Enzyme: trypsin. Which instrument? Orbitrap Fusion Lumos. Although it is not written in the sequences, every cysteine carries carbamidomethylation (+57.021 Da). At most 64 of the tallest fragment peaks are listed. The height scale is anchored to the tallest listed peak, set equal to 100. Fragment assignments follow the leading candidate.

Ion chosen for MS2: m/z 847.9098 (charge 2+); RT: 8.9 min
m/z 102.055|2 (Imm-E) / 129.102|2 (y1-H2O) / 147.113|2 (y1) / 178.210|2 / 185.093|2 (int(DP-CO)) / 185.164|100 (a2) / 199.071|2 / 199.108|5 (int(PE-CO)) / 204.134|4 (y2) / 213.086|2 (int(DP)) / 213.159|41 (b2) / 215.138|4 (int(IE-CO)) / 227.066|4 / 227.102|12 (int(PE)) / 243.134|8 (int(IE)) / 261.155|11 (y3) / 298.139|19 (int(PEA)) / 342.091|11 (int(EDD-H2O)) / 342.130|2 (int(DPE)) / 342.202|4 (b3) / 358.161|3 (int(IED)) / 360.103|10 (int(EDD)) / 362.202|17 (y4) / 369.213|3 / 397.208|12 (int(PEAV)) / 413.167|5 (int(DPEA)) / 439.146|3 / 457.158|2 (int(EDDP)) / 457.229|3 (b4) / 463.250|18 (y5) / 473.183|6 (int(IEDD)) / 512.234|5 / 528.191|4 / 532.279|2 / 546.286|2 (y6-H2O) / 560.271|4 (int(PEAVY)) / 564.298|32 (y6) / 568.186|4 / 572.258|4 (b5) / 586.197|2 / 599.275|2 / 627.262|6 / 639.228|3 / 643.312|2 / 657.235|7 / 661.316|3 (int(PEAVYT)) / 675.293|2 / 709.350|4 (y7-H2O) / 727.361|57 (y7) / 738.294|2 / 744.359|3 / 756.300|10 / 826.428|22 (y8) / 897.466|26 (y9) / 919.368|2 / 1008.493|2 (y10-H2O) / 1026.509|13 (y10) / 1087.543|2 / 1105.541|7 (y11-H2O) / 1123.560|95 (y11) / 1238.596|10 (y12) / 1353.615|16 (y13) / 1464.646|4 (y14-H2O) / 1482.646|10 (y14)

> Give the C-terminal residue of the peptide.
K, lysine.

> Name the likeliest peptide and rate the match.
1. VIEDDPEAVYTTTGGK: high, 99%

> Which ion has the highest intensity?
m/z 185.164 is identified as a2, representing the first 2 residues (VI), charge 1+, minus CO.

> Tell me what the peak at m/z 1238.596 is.
It is y12 at m/z 1238.596: the last 12 residues (DPEAVYTTTGGK), charge 1+.

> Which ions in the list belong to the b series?
b2, b3, b4 and b5.